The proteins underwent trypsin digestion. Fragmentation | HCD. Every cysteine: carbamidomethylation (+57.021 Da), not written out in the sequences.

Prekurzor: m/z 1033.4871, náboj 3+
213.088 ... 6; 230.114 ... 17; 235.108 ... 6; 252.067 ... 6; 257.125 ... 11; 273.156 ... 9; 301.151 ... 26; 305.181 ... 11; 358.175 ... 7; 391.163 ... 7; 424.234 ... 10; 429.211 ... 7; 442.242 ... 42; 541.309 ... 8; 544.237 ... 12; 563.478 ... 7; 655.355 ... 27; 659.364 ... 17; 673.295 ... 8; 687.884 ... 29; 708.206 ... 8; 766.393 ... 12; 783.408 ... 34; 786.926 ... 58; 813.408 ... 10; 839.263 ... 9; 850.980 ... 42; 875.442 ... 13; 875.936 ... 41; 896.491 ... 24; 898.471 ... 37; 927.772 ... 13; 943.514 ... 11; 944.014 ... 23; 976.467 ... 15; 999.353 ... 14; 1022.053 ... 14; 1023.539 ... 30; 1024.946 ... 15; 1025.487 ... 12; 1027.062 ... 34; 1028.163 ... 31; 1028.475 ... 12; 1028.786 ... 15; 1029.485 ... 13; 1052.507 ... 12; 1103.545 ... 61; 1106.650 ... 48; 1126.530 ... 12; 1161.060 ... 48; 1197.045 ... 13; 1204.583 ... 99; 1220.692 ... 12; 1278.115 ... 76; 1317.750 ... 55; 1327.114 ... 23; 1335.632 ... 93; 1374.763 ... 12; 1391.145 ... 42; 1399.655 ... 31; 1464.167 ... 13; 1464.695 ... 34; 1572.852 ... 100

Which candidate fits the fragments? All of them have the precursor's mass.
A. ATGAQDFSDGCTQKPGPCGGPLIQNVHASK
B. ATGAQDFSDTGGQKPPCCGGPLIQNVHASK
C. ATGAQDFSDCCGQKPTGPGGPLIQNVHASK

Choice C (ATGAQDFSDCCGQKPTGPGGPLIQNVHASK).

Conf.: very strong, 99%
Assignments: 305.18 is y3, 442.24 is y4, 541.31 is y5, 655.36 is y6, 783.41 is y7, 896.49 is y8, 1106.65 is y10, 1220.69 is y12, 1317.75 is y13, 659.36 is y13^2, 1374.76 is y14, 687.88 is y14^2, 1572.85 is y16, 786.93 is y16^2, 850.98 is y17^2, 943.51 is y19^2, 1023.54 is y20^2, 1103.55 is y21^2, 1161.06 is y22^2, 1204.58 is y23^2, 1278.12 is y24^2, 1335.63 is y25^2, 1399.66 is y26^2, 230.11 is b3, 301.15 is b4, 429.21 is b5, 544.24 is b6, 424.23 is y4-H2O, 766.39 is y7-NH3, 1327.11 is y25-NH3^2, 1391.15 is y26-NH3^2, 673.30 is b7-H2O, 273.16 is a4, 235.11 is int FS, 257.13 is int GAQ, 358.18 is int TGAQ, 391.16 is int QDF, 944.01 is y19^2 isotope